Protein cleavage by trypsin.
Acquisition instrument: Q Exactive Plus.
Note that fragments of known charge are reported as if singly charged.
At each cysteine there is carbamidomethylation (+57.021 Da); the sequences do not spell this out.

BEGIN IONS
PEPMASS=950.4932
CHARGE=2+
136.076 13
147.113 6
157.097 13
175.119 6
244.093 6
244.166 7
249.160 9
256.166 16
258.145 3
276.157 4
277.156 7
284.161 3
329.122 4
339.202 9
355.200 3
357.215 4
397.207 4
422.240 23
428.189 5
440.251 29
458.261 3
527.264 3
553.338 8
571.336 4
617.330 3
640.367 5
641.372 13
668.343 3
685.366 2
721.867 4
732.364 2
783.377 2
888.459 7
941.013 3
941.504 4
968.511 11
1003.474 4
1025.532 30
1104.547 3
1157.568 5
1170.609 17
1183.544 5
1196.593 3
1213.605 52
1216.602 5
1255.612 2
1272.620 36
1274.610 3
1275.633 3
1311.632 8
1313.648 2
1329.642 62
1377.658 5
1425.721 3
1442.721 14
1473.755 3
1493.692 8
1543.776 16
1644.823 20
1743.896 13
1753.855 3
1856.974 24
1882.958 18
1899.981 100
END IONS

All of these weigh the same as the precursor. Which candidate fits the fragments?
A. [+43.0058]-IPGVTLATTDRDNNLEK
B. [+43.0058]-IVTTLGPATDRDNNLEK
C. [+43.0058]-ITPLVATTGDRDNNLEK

Candidate B.

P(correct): 90%
Fragment ions:
147.113 → y(1)
157.097 → b(1)
256.166 → b(2)
258.145 → y(2)-H2O
276.157 → y(2)
339.202 → b(3)-H2O
357.215 → b(3)
440.251 → b(4)-H2O
458.261 → b(4)
553.338 → b(5)-H2O
571.336 → b(5)
617.330 → y(5)
721.867 → y(13)(2+)
732.364 → y(6)
888.459 → y(7)
941.504 → parent-H2O(2+)
1003.474 → y(8)
1104.547 → y(9)
1157.568 → y(10)-H2O
1255.612 → y(11)-NH3
1272.620 → y(11)
1311.632 → y(12)-H2O
1329.642 → y(12)
1425.721 → y(13)-NH3
1442.721 → y(13)
1543.776 → y(14)
1644.823 → y(15)
1743.896 → y(16)
1753.855 → b(16)
1899.981 → parent